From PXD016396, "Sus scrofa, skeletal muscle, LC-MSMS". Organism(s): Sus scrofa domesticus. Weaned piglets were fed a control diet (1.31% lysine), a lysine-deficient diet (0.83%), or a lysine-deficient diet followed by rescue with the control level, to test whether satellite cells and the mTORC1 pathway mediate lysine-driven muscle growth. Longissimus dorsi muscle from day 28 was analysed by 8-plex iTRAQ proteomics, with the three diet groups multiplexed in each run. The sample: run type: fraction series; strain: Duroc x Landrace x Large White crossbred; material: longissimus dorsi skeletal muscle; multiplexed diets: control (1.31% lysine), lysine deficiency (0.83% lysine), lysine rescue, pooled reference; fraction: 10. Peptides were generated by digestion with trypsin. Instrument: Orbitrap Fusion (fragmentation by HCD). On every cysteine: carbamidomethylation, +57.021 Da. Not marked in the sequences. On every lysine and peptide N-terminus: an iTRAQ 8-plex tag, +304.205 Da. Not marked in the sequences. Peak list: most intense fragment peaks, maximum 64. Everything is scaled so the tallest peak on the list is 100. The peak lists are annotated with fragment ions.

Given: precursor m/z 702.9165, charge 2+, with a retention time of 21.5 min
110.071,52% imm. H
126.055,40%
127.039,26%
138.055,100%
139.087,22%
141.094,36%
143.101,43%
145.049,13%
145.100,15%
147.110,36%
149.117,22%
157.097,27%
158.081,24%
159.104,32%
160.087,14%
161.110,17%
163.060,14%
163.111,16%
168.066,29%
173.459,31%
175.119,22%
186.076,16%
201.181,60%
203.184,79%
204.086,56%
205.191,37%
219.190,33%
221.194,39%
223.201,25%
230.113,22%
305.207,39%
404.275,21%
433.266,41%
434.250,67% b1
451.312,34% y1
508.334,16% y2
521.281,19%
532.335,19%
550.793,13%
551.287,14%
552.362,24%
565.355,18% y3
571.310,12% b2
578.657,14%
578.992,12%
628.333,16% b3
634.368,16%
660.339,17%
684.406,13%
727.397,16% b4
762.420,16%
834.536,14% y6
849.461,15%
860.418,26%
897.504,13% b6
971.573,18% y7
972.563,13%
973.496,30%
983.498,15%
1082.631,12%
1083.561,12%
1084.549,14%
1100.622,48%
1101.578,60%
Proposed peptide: EHGVLGGK, 0.90
Modified residues: only the fixed ones
Elemental formula: C48[13C]14H105N17[15N]2O17
Explained intensity: 16%
Bonds covered: 7 of 7
Measured neutral mass: 1403.818 Da